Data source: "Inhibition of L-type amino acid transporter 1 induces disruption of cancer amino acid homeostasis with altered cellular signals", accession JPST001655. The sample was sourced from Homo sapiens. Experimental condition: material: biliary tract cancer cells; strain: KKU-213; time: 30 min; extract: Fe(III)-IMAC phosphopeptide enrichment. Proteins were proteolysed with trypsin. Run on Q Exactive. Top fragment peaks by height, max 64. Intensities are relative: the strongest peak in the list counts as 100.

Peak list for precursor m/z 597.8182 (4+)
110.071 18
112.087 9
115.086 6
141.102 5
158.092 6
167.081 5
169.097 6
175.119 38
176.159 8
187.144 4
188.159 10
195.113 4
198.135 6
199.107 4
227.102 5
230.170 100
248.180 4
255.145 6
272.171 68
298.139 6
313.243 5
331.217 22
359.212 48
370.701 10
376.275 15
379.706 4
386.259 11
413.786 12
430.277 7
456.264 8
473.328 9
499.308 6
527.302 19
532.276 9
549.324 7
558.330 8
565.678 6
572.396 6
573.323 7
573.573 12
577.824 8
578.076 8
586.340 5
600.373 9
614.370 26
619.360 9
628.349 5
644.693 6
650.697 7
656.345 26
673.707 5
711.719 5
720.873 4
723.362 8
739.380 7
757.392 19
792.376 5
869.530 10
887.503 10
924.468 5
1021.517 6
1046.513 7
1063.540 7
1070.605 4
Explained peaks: 175.12 y(1) +R; 272.17 y(2) +P; 298.14 y(4)²⁺ +RS(ph); 359.21 b(1) +(tmt)-E; 456.26 b(2) +P; 527.30 b(3) +A; 656.35 b(4) +E; 757.39 b(5) +T; 614.37 b(7)²⁺ +LK(tmt); 650.70 b(13)³⁺; 158.09 y(1)-NH3; 255.15 y(2)-NH3; 370.70 y(6)-H3PO4²⁺; 1063.54 y(9)-H3PO4; 532.28 y(9)-H3PO4²⁺; 739.38 b(5)-H2O; 331.22 a(1); 499.31 a(3); 628.35 a(4); 573.32 prec-H3PO4⁴⁺; 141.10 internal PA-CO; 169.10 internal PA; 195.11 internal PP; 199.11 internal PE-CO; 227.10 internal PE; 572.40 internal TLK(tmt); 869.53 internal PAETLK(tmt); 112.09 immonium R-NH3; 230.17 cleaved tag; 573.57 prec-H3PO4⁴⁺ iso1
Possible identities:
  (tmt)-EPAETLK(tmt)PPEGWRS(ph)PR - 0.99
Molecular formula: C98[13C]8H169N26[15N]2O32P | Monoisotopic mass: 2387.2404 Da | Error: +1.4 ppm | From protein: Msx2-interacting protein (SPEN, Q96T58)